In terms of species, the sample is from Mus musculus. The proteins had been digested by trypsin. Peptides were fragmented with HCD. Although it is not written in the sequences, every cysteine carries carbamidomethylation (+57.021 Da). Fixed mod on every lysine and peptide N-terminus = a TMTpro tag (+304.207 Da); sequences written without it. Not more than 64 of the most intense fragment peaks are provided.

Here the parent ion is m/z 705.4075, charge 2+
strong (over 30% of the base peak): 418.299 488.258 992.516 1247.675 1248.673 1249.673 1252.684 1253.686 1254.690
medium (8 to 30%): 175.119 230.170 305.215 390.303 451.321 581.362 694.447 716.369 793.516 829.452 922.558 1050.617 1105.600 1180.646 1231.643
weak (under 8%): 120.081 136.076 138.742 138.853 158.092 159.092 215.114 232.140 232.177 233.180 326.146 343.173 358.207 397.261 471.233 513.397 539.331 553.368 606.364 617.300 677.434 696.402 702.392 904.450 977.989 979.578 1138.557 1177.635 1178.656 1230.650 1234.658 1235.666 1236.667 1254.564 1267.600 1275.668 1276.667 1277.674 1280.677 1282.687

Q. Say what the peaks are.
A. 175.119 y1+ +R; 232.140 y2+ +G; 488.258 y5+ +GAQ; 617.300 y6+ +E; 716.369 y7+ +V; 829.452 y8+ +L; 992.516 y9+ +Y; 418.299 b1+ +L; 581.362 b2+ +Y; 694.447 b3+ +L; 793.516 b4+ +V; 922.558 b5+ +E; 979.578 b6+ +G; 1050.617 b7+ +A; 158.092 y1-NH3+; 215.114 y2-NH3+; 343.173 y3-NH3+; 471.233 y5-NH3+; 390.303 a1+; 553.368 a2+; 696.402 parent-H2O++; 136.076 Imm-Y; 305.215 intact tag

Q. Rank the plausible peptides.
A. LYLVEGAQGR
Certainty: very high

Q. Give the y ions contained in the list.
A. y1, y2, y5, y6, y7, y8 and y9.

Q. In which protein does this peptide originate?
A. Ephrin-B3 (Efnb3, O35393), residues 81 to 90.

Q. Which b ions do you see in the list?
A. b1, b2, b3, b4, b5, b6 and b7.